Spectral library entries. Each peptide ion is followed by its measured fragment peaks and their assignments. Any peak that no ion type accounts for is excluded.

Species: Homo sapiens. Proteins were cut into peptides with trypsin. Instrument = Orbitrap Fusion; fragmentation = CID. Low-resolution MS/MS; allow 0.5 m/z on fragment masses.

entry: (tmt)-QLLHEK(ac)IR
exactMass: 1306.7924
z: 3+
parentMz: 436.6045
masses: [175.1, 288.2, 358.2, 361.3, 362.9, 425.8, 430.7, 458.5, 471.3, 511.0, 584.4, 585.4, 587.3, 724.3, 725.3]
heights: [8, 11, 16, 45, 88, 37, 40, 42, 62, 25, 86, 17, 100, 36, 6]
ion: ["y1+", "y2+", "b1+", "b4++", "y5++", "b5++", "p-H2O+++", "y3+", "b2+", "b6++", "b3+", "b3+ 13C", "y4+", "y5+", "y5+ 13C"]
Assignment confidence: firm, 99%

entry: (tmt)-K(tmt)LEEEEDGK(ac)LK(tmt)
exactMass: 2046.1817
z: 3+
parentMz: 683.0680
masses: [376.3, 415.4, 480.0, 489.4, 544.5, 587.3, 609.0, 659.5, 660.5, 665.2, 666.4, 677.1, 700.6, 716.4, 717.3, 780.0, 831.4, 832.6, 836.6, 960.5, 1331.7]
heights: [16, 9, 10, 26, 21, 3, 20, 23, 4, 20, 100, 21, 3, 33, 8, 43, 11, 3, 15, 5, 3]
ion: ["y1+", "b3++", "b4++", "y2+", "b5++", "b1+", "b6++", "y3+", "y3+ 13C", "y9-H2O++", "b7++", "p-H2O+++", "b2+", "y4+", "y4+ 13C", "b9++", "y5+", "y5+ 13C", "b10++", "y6+", "b7+"]
Assignment confidence: firm, 99%